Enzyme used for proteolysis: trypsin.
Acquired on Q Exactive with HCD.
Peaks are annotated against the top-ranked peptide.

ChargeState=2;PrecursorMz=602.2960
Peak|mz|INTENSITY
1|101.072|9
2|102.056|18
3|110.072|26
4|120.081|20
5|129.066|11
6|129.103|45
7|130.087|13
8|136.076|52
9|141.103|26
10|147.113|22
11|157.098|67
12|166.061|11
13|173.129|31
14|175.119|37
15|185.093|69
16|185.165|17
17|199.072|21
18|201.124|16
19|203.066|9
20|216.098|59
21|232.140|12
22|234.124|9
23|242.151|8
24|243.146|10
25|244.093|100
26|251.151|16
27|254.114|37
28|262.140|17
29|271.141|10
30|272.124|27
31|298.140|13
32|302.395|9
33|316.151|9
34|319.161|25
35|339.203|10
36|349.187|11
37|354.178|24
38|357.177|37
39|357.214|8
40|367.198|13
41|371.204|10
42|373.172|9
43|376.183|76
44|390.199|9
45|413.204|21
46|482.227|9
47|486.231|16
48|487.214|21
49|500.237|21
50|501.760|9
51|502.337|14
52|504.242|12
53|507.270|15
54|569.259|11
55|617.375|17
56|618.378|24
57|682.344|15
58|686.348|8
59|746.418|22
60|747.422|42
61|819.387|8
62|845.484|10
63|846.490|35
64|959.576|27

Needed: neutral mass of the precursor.
It is 1202.577 Da, since (m/z − 1.00728) × 2 gives that value.

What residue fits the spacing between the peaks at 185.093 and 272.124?
Observed 87.031, residue mass 87.032, matched to serine (S).

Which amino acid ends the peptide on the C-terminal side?
D (aspartate).

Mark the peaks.
y(2) at 376.18, y(3) at 504.24, y(6) at 819.39, b(2) at 185.09, b(3) at 272.12, b(5) at 500.24, y(3)-H2O at 486.23, y(3)-NH3 at 487.21, y(5)-H2O at 686.35, b(3)-H2O at 254.11, b(4)-H2O at 367.20, b(5)-H2O at 482.23, b(6)-H2O at 569.26, b(7)-H2O at 682.34, a(2) at 157.10, SID-H2O internal at 298.14, SID internal at 316.15, PSID internal at 413.20, immonium Q at 101.07

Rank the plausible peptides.
SPSIDSIQK[GG]D
Posterior probability: 99%

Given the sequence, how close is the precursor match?
Taking 602.2962 as the calculated m/z, the error equals -0.4 ppm.

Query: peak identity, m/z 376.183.
You are looking at y(2) at m/z 376.183, which corresponds to the last 2 residues (KD), charge 1+.

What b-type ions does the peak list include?
b2, b3 and b5.

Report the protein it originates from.
Catenin delta-2 (CTNND2, Q9UQB3), residues 532 to 541; number of other genes with the same peptide: 1.